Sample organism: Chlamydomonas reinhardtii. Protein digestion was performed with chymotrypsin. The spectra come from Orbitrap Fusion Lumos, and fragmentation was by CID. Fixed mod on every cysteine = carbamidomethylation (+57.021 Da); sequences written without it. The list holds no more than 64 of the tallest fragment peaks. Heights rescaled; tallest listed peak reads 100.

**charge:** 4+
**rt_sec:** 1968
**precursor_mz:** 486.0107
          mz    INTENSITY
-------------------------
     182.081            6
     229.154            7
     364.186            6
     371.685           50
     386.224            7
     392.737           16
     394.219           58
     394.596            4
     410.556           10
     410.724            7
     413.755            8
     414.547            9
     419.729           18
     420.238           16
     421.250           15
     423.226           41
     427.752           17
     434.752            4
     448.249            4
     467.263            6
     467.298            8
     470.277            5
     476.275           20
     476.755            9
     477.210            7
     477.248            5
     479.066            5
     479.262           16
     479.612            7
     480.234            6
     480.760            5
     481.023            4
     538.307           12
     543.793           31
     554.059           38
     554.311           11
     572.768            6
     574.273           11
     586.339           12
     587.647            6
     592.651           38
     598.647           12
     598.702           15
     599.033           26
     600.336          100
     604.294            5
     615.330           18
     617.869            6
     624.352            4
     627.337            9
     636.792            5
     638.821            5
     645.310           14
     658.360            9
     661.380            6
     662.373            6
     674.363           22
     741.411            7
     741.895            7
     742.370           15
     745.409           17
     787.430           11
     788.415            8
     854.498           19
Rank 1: RQFLEARGGALPADRHF, very strong
Chemical formula: C86H133N29O23 | Error: +0.4 ppm | Intensity explained: 36% | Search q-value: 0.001 | Observed mass: 1940.014 Da | Residues the ladder does not order: R1-E5, A6-A10, R15-H16
Interpreted peaks:
- y6²⁺, 371.685
- y12³⁺, 423.226
- internal ADRH, 480.234
- b10²⁺, 543.793
- y4, 574.273
- b16³⁺, 592.651
- b11²⁺, 600.336
- y5, 645.310
- b5, 674.363
- b14²⁺, 741.895
- y6, 742.370